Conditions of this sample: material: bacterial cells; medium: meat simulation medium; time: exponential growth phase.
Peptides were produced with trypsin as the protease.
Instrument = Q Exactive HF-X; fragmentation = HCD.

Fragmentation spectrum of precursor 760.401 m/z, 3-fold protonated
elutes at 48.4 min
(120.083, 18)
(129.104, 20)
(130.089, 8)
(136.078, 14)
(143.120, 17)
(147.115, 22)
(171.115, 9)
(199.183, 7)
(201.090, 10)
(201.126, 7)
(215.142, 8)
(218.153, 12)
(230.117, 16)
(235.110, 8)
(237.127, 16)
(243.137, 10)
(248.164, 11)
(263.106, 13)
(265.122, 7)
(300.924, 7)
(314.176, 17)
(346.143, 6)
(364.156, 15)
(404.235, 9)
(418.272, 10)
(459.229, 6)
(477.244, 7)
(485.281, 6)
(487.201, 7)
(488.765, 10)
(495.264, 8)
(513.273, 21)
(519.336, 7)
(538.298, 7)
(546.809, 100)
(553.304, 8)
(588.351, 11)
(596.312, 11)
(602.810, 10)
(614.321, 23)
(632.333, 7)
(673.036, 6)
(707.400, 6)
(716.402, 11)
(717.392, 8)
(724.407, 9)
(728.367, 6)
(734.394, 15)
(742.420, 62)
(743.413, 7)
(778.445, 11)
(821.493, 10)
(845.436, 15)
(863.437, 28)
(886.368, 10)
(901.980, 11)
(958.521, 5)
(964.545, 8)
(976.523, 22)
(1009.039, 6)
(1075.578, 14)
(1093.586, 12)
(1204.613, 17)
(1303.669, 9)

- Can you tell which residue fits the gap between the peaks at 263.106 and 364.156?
  The residue mass of threonine (T) is 101.048, which matches the gap of 101.050.

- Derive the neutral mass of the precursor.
  The expression (m/z − 1.00728) × 3 evaluates to 2278.181 Da.

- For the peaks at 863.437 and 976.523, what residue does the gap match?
  The gap is 113.086, which matches leucine or isoleucine (L/I), residue mass 113.084.

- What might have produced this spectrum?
  * FDTILKDNGAEVIESKDWAK: secure

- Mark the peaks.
  147.115: y1, 218.153: y2, 404.235: y3, 734.394: y6, 863.437: y7, 976.523: y8, 488.765: y8^2+, 538.298: y9^2+, 845.436: y15^2+, 901.980: y16^2+, 958.521: y17^2+, 1009.039: y18^2+, 673.036: y18^3+, 263.106: b2, 364.156: b3, 477.244: b4, 1204.613: b11, 602.810: b11^2+, 1303.669: b12, 129.104: y1-H2O, 130.089: y1-NH3, 201.126: y2-NH3, 346.143: b3-H2O, 459.229: b4-H2O, 235.110: a2, 120.083: F immonium